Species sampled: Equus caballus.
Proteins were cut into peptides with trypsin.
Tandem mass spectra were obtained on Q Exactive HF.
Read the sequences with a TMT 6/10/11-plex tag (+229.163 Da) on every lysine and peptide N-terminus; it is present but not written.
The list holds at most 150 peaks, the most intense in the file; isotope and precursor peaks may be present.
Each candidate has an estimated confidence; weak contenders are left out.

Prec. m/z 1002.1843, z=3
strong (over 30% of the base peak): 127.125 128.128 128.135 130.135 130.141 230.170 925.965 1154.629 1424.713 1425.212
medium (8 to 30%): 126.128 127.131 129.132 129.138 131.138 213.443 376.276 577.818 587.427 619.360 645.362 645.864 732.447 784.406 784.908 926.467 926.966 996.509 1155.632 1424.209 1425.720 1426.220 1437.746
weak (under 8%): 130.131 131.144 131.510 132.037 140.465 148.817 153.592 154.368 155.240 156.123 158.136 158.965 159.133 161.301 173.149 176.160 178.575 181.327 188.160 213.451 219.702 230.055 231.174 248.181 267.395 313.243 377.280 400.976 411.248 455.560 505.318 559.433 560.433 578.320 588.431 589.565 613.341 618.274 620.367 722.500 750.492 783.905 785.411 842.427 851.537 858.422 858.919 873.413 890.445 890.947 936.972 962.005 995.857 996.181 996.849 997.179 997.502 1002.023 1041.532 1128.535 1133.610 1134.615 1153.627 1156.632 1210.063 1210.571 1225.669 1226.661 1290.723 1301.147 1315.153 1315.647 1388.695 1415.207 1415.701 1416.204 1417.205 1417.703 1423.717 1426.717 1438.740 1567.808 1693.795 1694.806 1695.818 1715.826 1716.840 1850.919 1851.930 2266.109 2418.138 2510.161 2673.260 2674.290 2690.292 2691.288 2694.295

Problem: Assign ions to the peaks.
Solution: 126.128 -> reporter ion, 127.125 -> reporter ion, 127.131 -> reporter ion, 128.128 -> reporter ion, 128.135 -> reporter ion, 129.132 -> reporter ion, 129.138 -> reporter ion, 130.131 -> reporter ion, 130.135 -> reporter ion, 130.141 -> reporter ion, 131.138 -> reporter ion, 131.144 -> reporter ion, 230.170 -> intact tag, 231.174 -> intact tag iso1, 376.276 -> y1, 377.280 -> y1 iso1, 505.318 -> y2, 559.433 -> a1, 560.433 -> a1 iso1, 577.818 -> b6 2+, 578.320 -> b6 2+ iso1, 587.427 -> b1, 588.431 -> b1 iso1, 613.341 -> b7 2+, 619.360 -> y3, 620.367 -> y3 iso1, 645.362 -> y8 2+, 645.864 -> y8 2+ iso1, 722.500 -> a2, 732.447 -> y4, 750.492 -> b2, 784.406 -> y10 2+, 784.908 -> y10 2+ iso1, 785.411 -> y10 2+ iso2, 851.537 -> b3, 858.422 -> b11 2+, 858.919 -> b11 2+ iso1, 890.445 -> y12 2+, 890.947 -> y12 2+ iso1, 925.965 -> y13 2+, 926.467 -> y13 2+ iso1, 926.966 -> y13 2+ iso2, 1128.535 -> b15-NH3 2+, 1133.610 -> y7, 1134.615 -> y7 iso1, 1154.629 -> b6, 1155.632 -> b6 iso1, 1156.632 -> b6 iso2, 1225.669 -> b7, 1226.661 -> b7 iso1, 1315.153 -> b18 2+, 1315.647 -> b18 2+ iso1, 1437.746 -> b9, 1438.740 -> b9 iso1, 1567.808 -> y10, 1715.826 -> b11, 1716.840 -> b11 iso1, 1850.919 -> y13, 1851.930 -> y13 iso1, 2418.138 -> y18

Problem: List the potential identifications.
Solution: KYTMGDAPDYDRSQWLNEK 0.99